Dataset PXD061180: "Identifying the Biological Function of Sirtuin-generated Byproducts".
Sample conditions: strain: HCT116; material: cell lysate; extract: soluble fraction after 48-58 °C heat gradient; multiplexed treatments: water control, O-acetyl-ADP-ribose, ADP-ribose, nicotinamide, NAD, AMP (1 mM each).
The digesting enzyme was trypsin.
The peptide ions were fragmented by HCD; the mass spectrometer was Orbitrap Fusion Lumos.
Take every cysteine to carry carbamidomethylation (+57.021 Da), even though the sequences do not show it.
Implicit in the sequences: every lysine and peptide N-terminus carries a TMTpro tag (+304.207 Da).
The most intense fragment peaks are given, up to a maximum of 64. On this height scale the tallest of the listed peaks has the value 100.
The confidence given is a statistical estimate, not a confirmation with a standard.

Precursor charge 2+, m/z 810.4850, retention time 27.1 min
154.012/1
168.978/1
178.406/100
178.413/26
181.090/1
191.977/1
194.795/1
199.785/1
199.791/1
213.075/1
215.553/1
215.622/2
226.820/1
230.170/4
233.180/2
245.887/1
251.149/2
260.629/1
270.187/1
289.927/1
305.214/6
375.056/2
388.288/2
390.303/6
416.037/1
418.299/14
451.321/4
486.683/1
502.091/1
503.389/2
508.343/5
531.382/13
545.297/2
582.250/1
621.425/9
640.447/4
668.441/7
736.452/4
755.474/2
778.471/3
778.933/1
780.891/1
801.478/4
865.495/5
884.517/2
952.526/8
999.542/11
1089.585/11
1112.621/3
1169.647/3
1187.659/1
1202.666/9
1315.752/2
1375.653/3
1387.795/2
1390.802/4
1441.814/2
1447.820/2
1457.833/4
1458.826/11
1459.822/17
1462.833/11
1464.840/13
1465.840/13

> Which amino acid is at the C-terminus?
Residue: lysine (K).

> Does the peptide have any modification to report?
Negative.

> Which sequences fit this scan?
1. ILHSEDLGK (high)

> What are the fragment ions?
y1 (451.32), y2 (508.34), y3 (621.43), y4 (736.45), y5 (865.50), y6 (952.53), y7 (1089.59), y7 2+ (545.30), y8 (1202.67), b1 (418.30), b2 (531.38), b3 (668.44), b4 (755.47), b5 (884.52), b6 (999.54), b7 (1112.62), b8 (1169.65), a1 (390.30), a2 (503.39), a3 (640.45), prec-H2O 2+ (801.48), tag ion (305.21)

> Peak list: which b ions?
b1, b2, b3, b4, b5, b6, b7 and b8.

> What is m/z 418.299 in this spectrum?
The peak at m/z 418.299 is assigned to b1, which represents the first residue (I), charge 1+.

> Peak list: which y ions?
y1, y2, y3, y4, y5, y6, y7 and y8.